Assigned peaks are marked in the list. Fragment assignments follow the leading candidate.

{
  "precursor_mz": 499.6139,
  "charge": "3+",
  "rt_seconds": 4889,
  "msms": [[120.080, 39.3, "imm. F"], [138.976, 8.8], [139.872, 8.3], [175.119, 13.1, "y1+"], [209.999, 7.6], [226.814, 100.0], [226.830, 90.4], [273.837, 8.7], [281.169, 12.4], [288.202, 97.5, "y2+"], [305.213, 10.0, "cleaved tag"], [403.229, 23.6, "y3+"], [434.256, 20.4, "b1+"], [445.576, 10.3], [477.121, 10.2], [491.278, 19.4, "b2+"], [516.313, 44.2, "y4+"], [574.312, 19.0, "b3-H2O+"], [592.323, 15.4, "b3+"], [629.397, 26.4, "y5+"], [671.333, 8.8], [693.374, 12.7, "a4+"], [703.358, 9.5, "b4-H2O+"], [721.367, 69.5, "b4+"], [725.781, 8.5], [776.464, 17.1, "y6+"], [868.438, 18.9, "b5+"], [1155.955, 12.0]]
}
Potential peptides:
1. (+304.21)-EGTEFLLDIR - 0.99
Monoisotopic mass: 1495.8207 Da | Precursor mass error: -0.6 ppm | Intensity explained: 61% | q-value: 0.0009 | Protein: Aminomethyltransferase (gcvT, Q6MQ03) | Organism: Bdellovibrio bacteriovorus | Order not shown by the fragments: none

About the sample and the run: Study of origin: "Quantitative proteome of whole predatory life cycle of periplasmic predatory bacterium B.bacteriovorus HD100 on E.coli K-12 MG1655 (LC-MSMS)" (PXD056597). The sample comes from Bdellovibrio bacteriovorus HD100. Recorded for this sample: strain: HD100 and K-12 MG1655; material: cell pellet; genotype: wild type; medium: Ca/HEPES buffer. Protein cleavage by trypsin. MS/MS acquired on Orbitrap Fusion Lumos.